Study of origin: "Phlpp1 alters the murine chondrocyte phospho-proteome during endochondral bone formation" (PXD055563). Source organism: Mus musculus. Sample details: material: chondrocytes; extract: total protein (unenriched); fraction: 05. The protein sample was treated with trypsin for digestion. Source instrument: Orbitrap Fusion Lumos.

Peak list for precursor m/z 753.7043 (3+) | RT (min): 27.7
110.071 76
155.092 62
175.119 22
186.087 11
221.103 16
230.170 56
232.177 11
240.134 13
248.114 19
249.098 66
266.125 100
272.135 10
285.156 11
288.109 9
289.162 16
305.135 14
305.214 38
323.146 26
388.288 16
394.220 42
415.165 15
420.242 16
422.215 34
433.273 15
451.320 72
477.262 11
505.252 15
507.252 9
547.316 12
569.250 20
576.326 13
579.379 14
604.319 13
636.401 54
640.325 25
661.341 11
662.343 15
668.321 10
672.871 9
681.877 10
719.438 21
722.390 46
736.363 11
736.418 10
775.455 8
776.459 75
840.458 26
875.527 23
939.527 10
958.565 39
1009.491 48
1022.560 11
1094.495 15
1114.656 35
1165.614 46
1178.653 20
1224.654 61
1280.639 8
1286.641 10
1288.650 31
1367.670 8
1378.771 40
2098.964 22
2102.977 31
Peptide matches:
- (tmtpro)-DGGQTESN(deam)EEGK(tmtpro)ENR (probable, 90%)
PTMs: a TMTpro tag on the N-terminus, deamidation on N8 and a TMTpro tag on K12 | Formula: C78[13C]14H149N23[15N]4O38 | Calculated monoisotopic mass: 2258.0908 Da | Error: +0.1 ppm | Matched intensity: 12% | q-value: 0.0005 | Precursor neutral mass: 2258.091 Da
Identified fragments: 1165.614 is y7; 305.214 is intact tag; 175.119 is y1; 420.242 is b1; 289.162 is y2; 662.343 is b4; 1094.495 is b8; 477.262 is b2; 272.135 is y2-NH3; 1280.639 is y8; 1367.670 is y9